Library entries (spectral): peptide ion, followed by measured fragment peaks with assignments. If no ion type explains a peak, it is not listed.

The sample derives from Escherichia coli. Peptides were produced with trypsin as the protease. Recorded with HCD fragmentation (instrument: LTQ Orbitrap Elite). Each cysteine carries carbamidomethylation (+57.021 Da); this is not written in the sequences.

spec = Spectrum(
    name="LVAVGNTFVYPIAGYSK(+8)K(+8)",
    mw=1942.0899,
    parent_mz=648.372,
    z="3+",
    mz=np.array([120.081,136.076,137.117,143.118,155.128,171.113,183.149,185.165,211.145,213.160,249.126,255.111,271.141,273.122,284.196,291.239,378.271,440.267,521.808,598.351,655.387,669.389,772.423,780.935,782.476,784.449,879.528,1042.588,1141.656,1288.733]),
    y=np.array([227,399,36,137,60,114,109,1000,47,647,47,54,50,96,278,39,68,199,103,146,101,258,58,107,139,60,875,608,288,253]),
    ann=["Imm-F","Imm-Y","y1-H2O","internal VA-CO","y1","internal VA","internal PI-CO","a2","internal PI","b2","internal TF","internal GNT-H2O","internal VGN","internal GNT","b3","y2","y3","y8²⁺","y9²⁺","y5","b7","y6","y14-NH3²⁺","y14²⁺","y7","b8-H2O","y8","y9","y10","y11"]
)
Confidence: 0.99

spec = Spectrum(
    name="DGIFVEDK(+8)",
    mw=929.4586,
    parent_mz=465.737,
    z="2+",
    mz=np.array([102.055,120.081,137.116,145.061,155.127,173.056,201.124,219.150,229.116,233.165,247.144,252.144,258.145,261.159,270.154,286.139,323.172,376.187,381.187,399.197,491.216,498.265,645.333]),
    y=np.array([30,191,156,96,139,103,41,146,23,37,140,47,65,36,351,160,39,45,286,281,63,349,1000]),
    ann=["Imm-E","Imm-F","y1-H2O","a2","y1","b2","internal VE-CO","internal FV-CO","internal VE","internal IF-CO","internal FV","y2-H2O","a3","internal IF","y2","b3","y5²⁺","internal FVE","y3-H2O","y3","internal FVED","y4","y5"]
)
Confidence: 0.99